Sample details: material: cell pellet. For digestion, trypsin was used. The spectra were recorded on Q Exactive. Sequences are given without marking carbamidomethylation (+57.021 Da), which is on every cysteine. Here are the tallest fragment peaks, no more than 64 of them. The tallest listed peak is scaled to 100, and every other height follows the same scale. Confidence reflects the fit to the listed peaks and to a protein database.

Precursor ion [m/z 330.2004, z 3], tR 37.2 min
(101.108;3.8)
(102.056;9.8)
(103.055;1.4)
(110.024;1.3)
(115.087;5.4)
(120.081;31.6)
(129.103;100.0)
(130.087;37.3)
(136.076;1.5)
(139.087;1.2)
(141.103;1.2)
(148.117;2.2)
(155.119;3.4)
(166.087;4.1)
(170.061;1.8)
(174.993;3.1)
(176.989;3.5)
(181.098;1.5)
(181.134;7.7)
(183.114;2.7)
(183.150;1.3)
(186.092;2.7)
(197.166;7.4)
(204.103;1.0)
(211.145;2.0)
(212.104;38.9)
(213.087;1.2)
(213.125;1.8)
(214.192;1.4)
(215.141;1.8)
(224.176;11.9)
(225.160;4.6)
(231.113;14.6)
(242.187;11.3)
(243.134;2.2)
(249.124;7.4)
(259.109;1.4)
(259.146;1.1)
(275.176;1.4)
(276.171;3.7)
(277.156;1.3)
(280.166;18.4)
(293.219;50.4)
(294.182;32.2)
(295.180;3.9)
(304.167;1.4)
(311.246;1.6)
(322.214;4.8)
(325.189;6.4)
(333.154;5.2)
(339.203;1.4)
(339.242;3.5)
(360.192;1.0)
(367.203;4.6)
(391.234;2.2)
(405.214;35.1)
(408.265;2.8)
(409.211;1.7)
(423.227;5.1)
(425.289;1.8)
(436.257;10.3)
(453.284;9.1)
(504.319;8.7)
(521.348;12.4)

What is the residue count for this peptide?
Length: 8 residues.

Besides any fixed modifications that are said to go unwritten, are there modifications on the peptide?
Nope.

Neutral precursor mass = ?
987.579 Da; that is (m/z − 1.00728) times 3.

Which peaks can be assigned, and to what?
* 129.10 = y1-18
* 130.09 = y1-17
* 405.21 = y3-18
* 294.18 = y2
* 120.08 = imm(F)
* 224.18 = b2-18
* 242.19 = b2
* 436.26 = b4-17
* 102.06 = imm(E)
* 453.28 = b4
* 325.19 = int LPN
* 423.23 = y3
* 322.21 = b3-17
* 225.16 = b2-17
* 101.11 = a1
* 276.17 = y2-18
* 339.24 = b3
* 425.29 = a4
* 311.25 = a3
* 275.18 = b5-17^2
* 339.20 = b6-18^2
* 214.19 = a2
* 277.16 = y2-17

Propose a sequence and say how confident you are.
KLPNIEFK
P(correct): 99%
Other candidates: none

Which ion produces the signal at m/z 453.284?
Identity of m/z 453.284: b4 - the first 4 residues (KLPN), charge 1+.

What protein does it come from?
Proline--tRNA ligase (proS, A0AA87NRP9, Treponema medium), residues 539 to 546.

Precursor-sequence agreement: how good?
Error in ppm: +4.1 (calculated m/z 330.1990).